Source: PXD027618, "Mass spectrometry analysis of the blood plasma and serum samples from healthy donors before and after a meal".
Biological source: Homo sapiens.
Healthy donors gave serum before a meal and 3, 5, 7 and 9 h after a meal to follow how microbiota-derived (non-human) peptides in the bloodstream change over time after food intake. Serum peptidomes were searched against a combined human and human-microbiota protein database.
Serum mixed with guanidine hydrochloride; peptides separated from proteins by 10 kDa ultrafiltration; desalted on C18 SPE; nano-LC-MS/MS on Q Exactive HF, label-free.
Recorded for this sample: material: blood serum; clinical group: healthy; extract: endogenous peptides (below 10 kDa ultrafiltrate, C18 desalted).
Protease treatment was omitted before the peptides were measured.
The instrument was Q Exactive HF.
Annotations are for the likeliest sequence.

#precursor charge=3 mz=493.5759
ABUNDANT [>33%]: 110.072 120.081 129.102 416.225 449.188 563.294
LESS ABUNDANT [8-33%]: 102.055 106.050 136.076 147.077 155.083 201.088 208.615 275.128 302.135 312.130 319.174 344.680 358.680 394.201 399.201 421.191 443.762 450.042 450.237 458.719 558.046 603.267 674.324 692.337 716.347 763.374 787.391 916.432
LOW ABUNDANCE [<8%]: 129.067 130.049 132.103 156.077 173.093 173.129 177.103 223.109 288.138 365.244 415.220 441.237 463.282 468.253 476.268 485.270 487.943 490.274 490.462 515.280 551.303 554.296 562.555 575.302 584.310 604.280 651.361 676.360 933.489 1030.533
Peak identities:
ion	m/z
y3	319.174
y4	416.225
y4(2+)	208.615
y5	563.294
y6	692.337
y7	763.374
y9	933.489
y10	1030.533
y11(2+)	584.310
b3	312.130
b4	449.188
b6	603.267
b6(2+)	302.135
b7	716.347
b7(2+)	358.680
b8	787.391
b8(2+)	394.201
b9	916.432
b9(2+)	458.719
y4-NH3	399.201
y6-H2O	674.324
y11-H2O(2+)	575.302
a2	147.077
internal-PG	155.083
internal-AE-CO	173.093
internal-AE	201.088
internal-HH	275.128
imm. E	102.055
imm. H	110.072
imm. F	120.081
Candidate sequences:
- SSHHPGIAEFPSRG (secure)
Modified residues: none | Molecular formula: C64H95N21O20 | Calculated mass: 1477.7062 Da | Backbone bonds with an ion: 9 of 13 | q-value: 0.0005 | Protein's organism: Homo sapiens | Measured neutral mass: 1477.706 Da